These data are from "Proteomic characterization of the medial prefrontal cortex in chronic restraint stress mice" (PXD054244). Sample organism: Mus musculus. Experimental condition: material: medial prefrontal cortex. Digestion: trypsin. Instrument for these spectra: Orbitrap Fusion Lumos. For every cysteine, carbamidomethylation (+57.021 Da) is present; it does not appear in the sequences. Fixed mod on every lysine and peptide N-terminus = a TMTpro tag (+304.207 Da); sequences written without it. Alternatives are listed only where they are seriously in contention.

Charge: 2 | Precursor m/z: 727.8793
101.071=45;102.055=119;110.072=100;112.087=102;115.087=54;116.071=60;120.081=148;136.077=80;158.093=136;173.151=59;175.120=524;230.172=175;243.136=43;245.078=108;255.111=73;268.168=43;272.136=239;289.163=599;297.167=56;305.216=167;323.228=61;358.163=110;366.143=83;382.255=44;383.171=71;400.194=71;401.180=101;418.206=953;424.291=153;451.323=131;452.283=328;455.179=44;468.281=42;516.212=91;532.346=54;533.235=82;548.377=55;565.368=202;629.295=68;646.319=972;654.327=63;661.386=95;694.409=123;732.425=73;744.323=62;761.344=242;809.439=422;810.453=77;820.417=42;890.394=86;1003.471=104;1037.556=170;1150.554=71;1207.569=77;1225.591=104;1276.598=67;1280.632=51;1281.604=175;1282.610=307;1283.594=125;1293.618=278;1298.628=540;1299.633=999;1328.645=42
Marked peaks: 102.055 (E immonium), 112.087 (R-NH3 immonium), 120.081 (F immonium), 158.093 (y1-NH3), 175.120 (y1), 243.136 (int IE), 245.078 (int ED), 272.136 (y2-NH3), 289.163 (y2), 305.216 (intact tag), 358.163 (int IED), 400.194 (y3-H2O), 401.180 (y3-NH3), 418.206 (y3), 424.291 (a1), 452.283 (b1), 516.212 (y4-NH3), 533.235 (y4), 565.368 (b2), 629.295 (y5-NH3), 646.319 (y5), 694.409 (b3), 744.323 (y6-NH3), 761.344 (y6), 809.439 (b4), 890.394 (y7), 1003.471 (y8), 1037.556 (b6), 1280.632 (b8)
What it could be:
  FIEDLDENR 0.99
Modifications: only the fixed ones; Elemental formula: C57[13C]7H100N14[15N]2O22; Calculated monoisotopic mass: 1453.7374 Da; Share of listed intensity explained: 60%; Backbone bonds with an ion: 8 of 8; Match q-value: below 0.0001; From protein: Interleukin-1 receptor accessory protein-like 1 (Il1rapl1, P59823); Position in protein: 289-297; Order not shown by the fragments: none